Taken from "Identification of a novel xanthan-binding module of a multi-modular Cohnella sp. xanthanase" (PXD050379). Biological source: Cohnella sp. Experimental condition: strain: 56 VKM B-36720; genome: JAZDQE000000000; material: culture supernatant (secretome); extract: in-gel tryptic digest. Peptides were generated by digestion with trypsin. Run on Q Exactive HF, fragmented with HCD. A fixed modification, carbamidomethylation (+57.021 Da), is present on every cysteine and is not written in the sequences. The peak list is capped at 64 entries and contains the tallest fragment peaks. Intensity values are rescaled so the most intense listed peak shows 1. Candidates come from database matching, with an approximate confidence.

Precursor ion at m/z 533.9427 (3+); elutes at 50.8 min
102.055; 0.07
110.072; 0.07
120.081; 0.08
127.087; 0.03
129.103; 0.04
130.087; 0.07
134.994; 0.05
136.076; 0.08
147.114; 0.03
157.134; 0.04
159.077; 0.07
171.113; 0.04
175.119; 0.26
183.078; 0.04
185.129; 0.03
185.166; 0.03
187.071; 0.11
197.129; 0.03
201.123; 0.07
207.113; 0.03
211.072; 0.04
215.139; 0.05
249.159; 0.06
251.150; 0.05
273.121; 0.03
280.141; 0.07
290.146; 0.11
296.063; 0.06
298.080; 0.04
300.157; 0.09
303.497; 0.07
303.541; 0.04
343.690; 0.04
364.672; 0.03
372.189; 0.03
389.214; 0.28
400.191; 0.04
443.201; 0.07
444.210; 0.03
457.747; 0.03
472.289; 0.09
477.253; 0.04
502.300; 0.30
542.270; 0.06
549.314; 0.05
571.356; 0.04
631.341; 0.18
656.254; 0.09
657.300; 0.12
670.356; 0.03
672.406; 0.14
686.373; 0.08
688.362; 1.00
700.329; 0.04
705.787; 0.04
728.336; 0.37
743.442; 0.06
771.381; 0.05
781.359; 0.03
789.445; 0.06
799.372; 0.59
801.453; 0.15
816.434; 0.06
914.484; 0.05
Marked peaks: 175.119: y1+, 290.146: y2+, 389.214: y3+, 502.300: y4+, 631.341: y5+, 688.362: y6+, 801.453: y7+, 280.141: b3+, 443.201: b4+, 542.270: b5+, 657.300: b6+, 728.336: b7+, 364.672: b7++, 799.372: b8+, 400.191: b8++, 273.121: y2-NH3+, 372.189: y3-NH3+, 670.356: y6-H2O+, 781.359: b8-H2O+, 771.381: a8+, 157.134: internal-AI-CO, 159.077: internal-DA-CO, 171.113: internal-IG, 185.129: internal-AI, 187.071: internal-DA, 300.157: internal-IGE, 102.055: imm E, 110.072: imm H, 136.076: imm Y
Proposed sequence: AAHYVDAAIGELVDR
Estimated probability: 99%
Alternative assignments: -
Mods: none | Chemical formula: C70H110N20O23 | Intensity explained: 70% | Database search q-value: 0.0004 | Order taken from the database: A1-H3